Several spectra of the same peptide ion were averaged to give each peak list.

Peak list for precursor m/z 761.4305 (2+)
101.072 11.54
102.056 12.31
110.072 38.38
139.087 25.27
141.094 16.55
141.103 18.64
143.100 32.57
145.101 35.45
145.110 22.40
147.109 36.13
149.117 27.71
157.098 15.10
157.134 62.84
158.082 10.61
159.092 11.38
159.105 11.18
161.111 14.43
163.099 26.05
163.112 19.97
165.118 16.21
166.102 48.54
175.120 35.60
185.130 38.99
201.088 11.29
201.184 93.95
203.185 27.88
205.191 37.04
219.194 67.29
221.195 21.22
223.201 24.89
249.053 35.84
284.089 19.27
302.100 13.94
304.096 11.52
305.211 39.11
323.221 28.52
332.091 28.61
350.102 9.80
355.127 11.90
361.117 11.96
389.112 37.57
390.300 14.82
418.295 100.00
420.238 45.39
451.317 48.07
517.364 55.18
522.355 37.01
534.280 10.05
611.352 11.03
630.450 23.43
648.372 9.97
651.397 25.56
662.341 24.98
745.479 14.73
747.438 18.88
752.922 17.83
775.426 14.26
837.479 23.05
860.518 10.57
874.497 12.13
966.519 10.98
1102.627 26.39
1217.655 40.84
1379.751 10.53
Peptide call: (itraq8)-DNQIVTLTASR (90%)
Modifications: an iTRAQ 8-plex tag on the N-terminus; Formula: C57[13C]7H112N19[15N]O22; Matched intensity: 16%; Backbone bonds with an ion: 6 of 10; From protein: Uncharacterized lipoprotein YajG (yajG, P0ADA5); Residues the ladder does not order: T6-S10
Interpreted peaks: 101.072 is Q immonium | 175.120 is y1 | 305.211 is cleaved tag | 420.238 is b1 | 534.280 is b2 | 648.372 is y6 | 662.341 is b3 | 747.438 is y7 | 752.922 is precursor-NH3++ | 775.426 is b4 | 860.518 is y8 | 874.497 is b5 | 1102.627 is y10

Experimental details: The sample analysed here came from Escherichia coli. MS2 fragmentation method: HCD.